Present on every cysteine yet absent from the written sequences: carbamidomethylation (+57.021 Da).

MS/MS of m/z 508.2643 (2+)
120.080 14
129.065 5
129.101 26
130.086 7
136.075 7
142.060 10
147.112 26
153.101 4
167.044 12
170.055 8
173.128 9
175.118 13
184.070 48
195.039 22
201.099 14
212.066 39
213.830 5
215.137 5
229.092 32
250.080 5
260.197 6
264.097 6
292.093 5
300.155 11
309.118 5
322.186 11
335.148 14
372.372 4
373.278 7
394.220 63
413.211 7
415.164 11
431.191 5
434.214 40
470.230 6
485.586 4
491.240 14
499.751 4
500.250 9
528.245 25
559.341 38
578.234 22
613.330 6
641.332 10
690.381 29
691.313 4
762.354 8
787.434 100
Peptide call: NNPMGELIK [99%]
Elemental formula: C43H74N12O14S; Error: -2.7 ppm; Bonds covered: 6 of 8; From protein: Zygote defective protein 9 (zyg-9, G5EEM5); Species: Caenorhabditis elegans; Measured neutral mass: 1014.514 Da
Fragment annotation:
* 147.112 = y1
* 260.197 = y2
* 373.278 = y3
* 559.341 = y5
* 690.381 = y6
* 787.434 = y7
* 394.220 = y7 2+
* 229.092 = b2
* 129.101 = y1-H2O
* 130.086 = y1-NH3
* 212.066 = b2-NH3
* 309.118 = b3-NH3
* 201.099 = a2
* 499.751 = precursor-NH3 2+
* 300.155 = internal-GEL
* 415.164 = internal-PMGE
* 431.191 = internal-MGEL
* 528.245 = internal-PMGEL
* 641.332 = internal-PMGELI

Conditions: Species: Caenorhabditis elegans. Experimental condition: material: embryos; treatment: heat stress (26 °C); extract: GFP-Trap immunoprecipitation. Proteins were cut into peptides with trypsin. Precursors were fragmented using HCD; instrument: Orbitrap Exploris 480.